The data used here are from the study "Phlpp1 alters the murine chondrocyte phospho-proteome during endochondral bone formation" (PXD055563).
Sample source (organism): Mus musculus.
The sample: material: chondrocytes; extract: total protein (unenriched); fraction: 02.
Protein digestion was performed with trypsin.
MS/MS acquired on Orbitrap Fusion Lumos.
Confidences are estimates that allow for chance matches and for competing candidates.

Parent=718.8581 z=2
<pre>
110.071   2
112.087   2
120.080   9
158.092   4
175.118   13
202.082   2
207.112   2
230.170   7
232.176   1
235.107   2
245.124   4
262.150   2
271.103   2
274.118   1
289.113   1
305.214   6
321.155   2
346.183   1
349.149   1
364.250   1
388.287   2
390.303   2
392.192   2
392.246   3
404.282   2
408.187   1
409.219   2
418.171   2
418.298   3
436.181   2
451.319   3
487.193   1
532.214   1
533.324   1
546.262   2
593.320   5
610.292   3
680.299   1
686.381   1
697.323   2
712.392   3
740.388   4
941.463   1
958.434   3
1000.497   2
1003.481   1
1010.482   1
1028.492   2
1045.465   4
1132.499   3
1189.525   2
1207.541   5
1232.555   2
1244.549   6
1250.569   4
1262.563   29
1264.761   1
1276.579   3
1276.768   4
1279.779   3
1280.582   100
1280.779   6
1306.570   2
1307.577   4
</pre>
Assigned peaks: 175.12: y1, 262.15: y2, 409.22: y3, 610.29: y6, 697.32: y7, 958.43: y10, 1045.47: y11, 392.25: b1, 593.32: b4, 740.39: b5, 941.46: b8, 1028.49: b9, 158.09: y1-NH3, 245.12: y2-NH3, 392.19: y3-NH3, 680.30: y7-NH3, 1010.48: b9-H2O, 364.25: a1, 712.39: a5, 1000.50: a9, 202.08: internal SGG, 289.11: internal SGGS, 349.15: internal SGGF, 112.09: immonium R-NH3, 120.08: immonium F, 305.21: whole tag
Peptide candidates:
  [TMTpro]-SSGGFSGGSFSR - 99%
Elemental formula: C55[13C]7H94N16[15N]2O21 | Error: +0.0 ppm | Cleavages seen: 9 of 11 | Neutral mass: 1435.702 Da | Cleavage: one end was not made by the enzyme | Residues whose order the peaks leave open: none